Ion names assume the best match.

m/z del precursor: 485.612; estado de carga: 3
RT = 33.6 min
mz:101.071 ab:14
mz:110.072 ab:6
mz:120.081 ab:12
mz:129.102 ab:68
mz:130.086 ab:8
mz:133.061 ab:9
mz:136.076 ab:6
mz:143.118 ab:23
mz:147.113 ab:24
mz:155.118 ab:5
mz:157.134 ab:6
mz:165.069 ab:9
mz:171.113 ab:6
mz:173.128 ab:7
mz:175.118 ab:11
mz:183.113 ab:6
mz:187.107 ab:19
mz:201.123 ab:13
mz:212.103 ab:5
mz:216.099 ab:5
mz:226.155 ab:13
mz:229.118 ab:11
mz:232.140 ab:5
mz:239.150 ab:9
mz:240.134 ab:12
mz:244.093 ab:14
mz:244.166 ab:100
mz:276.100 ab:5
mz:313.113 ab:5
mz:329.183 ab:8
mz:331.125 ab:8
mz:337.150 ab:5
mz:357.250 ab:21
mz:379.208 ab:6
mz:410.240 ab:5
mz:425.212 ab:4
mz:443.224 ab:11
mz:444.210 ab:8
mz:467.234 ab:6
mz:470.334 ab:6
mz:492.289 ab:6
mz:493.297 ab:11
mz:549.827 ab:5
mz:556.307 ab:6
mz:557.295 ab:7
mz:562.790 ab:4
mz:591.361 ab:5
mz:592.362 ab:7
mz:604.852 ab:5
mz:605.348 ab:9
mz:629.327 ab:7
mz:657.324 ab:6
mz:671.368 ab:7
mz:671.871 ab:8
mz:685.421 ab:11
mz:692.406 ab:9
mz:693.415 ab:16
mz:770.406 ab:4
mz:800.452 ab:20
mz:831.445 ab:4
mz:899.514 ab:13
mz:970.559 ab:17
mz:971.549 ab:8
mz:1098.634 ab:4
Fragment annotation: y1 +K at 147.113 | y2 +P at 244.166 | y3 +L at 357.250 | y4 +I at 470.334 | y6 +SQ at 685.421 | y7 +D at 800.452 | y8 +V at 899.514 | y9 +A at 970.559 | y10++ +K at 549.827 | y12++ +DQ at 671.368 | b2 +ID at 229.118 | b5 +QKA at 556.307 | b7 +VD at 770.406 | y1-H2O at 129.102 | y1-NH3 at 130.086 | y2-H2O at 226.155 | y11-H2O++ at 604.852 | y11-NH3++ at 605.348 | a2 at 201.123 | a3 at 329.183 | internal AV-CO at 143.118 | internal AV at 171.113 | internal SQ at 216.099 | internal DQ at 244.093 | internal DSQ-H2O at 313.113 | internal DSQ at 331.125 | internal DQKA at 443.224 | internal DSQI at 444.210 | imm Q at 101.071 | y12++ 13C at 671.871
Proposed peptide: IDQKAVDSQILPK
Assignment confidence: high
Cleavages seen: 11 of 12
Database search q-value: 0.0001
Protein match: Large ribosomal subunit protein eL6 (RPL6, Q02878)
Position in protein: 248-260
Taxon: Homo sapiens
Order not shown by the fragments: S8-Q9

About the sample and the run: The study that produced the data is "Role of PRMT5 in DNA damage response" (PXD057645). The sample material stems from Homo sapiens. Digest: trypsin. The measurements used Orbitrap Exploris 240 as the mass spectrometer and HCD for fragmentation.